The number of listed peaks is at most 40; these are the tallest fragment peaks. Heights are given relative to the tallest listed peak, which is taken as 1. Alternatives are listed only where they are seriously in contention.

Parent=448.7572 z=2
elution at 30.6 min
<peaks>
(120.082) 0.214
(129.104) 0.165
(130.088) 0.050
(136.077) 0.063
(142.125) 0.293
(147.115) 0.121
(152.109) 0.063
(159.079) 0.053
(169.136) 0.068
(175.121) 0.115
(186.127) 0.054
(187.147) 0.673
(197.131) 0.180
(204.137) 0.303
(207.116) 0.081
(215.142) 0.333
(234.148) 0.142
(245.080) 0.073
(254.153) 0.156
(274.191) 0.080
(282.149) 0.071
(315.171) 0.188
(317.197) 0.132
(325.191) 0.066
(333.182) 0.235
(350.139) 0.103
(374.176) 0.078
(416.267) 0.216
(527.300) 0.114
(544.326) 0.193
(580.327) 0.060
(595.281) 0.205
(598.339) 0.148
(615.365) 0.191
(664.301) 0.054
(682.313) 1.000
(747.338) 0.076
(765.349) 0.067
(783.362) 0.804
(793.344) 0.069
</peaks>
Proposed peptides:
1. GE[-18.0106]IAQVAAR - 85%
2. something else - 15%
Chemical formula: C38H65N13O12
Theoretical neutral mass: 895.4876 Da
Intensity explained: 18%
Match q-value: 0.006
Annotated peaks:
175.121 y1
317.197 y3
416.267 y4
544.326 y5
615.365 y6
282.149 b3
527.300 y5-NH3
598.339 y6-NH3
254.153 a3

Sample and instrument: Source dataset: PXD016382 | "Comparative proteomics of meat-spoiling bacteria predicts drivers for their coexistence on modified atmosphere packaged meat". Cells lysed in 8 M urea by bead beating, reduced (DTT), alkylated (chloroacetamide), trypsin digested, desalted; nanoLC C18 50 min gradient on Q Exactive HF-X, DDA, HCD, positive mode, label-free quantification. Sample conditions: material: bacterial cells; medium: meat simulation medium; time: exponential growth phase. Protease used: trypsin. These are HCD spectra acquired on Q Exactive HF-X.